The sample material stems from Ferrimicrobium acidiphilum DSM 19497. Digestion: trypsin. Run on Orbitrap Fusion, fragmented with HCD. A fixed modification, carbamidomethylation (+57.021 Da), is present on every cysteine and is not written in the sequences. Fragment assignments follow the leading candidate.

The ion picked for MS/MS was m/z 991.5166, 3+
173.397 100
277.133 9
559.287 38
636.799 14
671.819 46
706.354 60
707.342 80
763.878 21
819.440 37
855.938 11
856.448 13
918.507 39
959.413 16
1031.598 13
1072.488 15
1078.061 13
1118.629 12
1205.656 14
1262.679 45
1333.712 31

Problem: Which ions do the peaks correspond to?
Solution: 559.287 -> y5 | 706.354 -> y6 +F | 819.440 -> y7 +I | 918.507 -> y8 +V | 1031.598 -> y9 +L | 1118.629 -> y10 +S | 1205.656 -> y11 +S | 1262.679 -> y12 +G | 1333.712 -> y13 +A | 959.413 -> b9 | 1072.488 -> b10 +I | 671.819 -> b13^2 +AQA | 707.342 -> b14^2 +A | 763.878 -> b15^2 +L | 855.938 -> b17^2 +LA

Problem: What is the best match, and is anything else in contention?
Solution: DGTDRDAVEIAQAALLAGSSLVIFPEGTR
How sure: 0.99

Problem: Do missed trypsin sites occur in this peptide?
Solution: Yes, 1; the enzyme did not cut after R5.

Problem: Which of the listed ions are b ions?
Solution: b9, b10, b13, b14, b15 and b17.